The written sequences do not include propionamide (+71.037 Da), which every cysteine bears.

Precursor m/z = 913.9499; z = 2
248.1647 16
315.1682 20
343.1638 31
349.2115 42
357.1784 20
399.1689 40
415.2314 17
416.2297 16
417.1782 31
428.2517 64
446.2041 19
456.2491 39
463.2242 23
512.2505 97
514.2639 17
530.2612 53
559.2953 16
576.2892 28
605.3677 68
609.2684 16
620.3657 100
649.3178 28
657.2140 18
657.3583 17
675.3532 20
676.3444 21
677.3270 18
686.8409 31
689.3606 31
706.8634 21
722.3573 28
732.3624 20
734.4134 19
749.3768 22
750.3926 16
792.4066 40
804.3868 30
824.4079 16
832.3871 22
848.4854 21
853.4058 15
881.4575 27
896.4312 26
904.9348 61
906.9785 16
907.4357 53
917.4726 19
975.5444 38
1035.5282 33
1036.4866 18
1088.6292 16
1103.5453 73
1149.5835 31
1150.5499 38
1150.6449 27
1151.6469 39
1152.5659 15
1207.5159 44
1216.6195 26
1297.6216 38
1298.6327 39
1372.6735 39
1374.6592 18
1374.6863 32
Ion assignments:
y2 +TK: 248.1647
y3 +T: 349.2115
y6 +GTI: 620.3657
y8 +GD: 792.4066
y9 +D: 907.4357
y10 +K: 1035.5282
y11 +D: 1150.5499
y12 +F: 1297.6216
y12²⁺: 649.3178
y14²⁺ +SL: 749.3768
b4: 417.1782
b5 +L: 530.2612
b6 +F: 677.3270
b11: 1207.5159
b4-H2O: 399.1689
b5-H2O: 512.2505
b16-NH3²⁺: 832.3871
precursor-H2O²⁺: 904.9348
y12 isotope: 1298.6327
Interpretation: [Glu->pyro-Glu]-EAFSLFDKDGDGTITTK
Probability: 75%
Other contenders: none in contention
Neutral mass: 1825.885 Da

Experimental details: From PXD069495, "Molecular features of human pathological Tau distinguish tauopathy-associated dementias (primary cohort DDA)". This one is from Homo sapiens. Sample conditions: material: cerebral cortex; clinical group: chronic traumatic encephalopathy; extract: sarkosyl-insoluble fraction. Digestion enzyme: trypsin. Instrument for these spectra: timsTOF Pro.